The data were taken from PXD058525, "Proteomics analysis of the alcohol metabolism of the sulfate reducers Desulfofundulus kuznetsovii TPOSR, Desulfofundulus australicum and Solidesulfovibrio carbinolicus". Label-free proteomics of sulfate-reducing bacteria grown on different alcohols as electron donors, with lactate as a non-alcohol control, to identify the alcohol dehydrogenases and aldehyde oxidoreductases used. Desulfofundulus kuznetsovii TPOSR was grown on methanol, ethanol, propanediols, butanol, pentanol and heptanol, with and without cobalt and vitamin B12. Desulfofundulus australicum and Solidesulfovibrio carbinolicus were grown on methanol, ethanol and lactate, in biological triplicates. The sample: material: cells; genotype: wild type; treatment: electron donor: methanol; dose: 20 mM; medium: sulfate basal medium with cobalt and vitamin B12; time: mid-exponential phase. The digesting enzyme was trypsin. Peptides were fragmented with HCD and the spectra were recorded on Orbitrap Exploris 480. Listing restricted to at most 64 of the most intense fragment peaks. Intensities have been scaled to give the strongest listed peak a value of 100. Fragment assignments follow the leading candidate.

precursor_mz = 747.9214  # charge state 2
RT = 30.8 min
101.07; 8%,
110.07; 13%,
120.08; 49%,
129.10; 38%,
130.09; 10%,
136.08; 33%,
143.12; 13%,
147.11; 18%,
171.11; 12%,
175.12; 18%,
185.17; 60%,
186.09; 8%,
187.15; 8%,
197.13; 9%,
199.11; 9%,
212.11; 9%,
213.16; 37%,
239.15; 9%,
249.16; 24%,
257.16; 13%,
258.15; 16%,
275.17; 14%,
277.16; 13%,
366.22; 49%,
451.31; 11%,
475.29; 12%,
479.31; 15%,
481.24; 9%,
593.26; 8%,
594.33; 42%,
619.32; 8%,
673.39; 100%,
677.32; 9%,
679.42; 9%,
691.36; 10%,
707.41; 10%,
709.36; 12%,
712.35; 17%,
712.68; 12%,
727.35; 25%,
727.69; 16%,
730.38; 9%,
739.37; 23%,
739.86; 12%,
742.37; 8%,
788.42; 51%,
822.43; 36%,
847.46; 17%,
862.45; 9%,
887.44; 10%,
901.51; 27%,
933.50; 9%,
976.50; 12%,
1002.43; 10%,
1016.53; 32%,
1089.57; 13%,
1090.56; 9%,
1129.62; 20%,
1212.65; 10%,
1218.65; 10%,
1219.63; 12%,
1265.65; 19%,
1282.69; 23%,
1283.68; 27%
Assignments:
  147.11 y1+ +K
  275.17 y2+ +Q
  475.29 y4+ +SI
  673.39 y6+ +PT
  788.42 y7+ +D
  901.51 y8+ +I
  1016.53 y9+ +D
  1129.62 y10+ +I
  1282.69 y11+ +H[Oxidation]
  691.36 y12++ +V
  213.16 b2+ +IV
  366.22 b3+ +H[Oxidation]
  479.31 b4+ +I
  594.33 b5+ +D
  707.41 b6+ +I
  822.43 b7+ +D
  129.10 y1-H2O+
  130.09 y1-NH3+
  257.16 y2-H2O+
  258.15 y2-NH3+
  1265.65 y11-NH3+
  1089.57 b10-H2O+
  185.17 a2+
  451.31 a4+
  679.42 a6+
  171.11 internal PT-CO
  199.11 internal PT
  481.24 internal VH[Oxidation]ID
  101.07 imm(Q)
  110.07 imm(H)
  1283.68 y11+ 13C
Peptide: IVH[Oxidation]IDIDPTSIQK [strong]
Formula: C66H111N17O22 | Calculated mass: 1493.8090 Da | Bond coverage: 10 of 12 | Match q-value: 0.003 | Precursor neutral mass: 1493.828 Da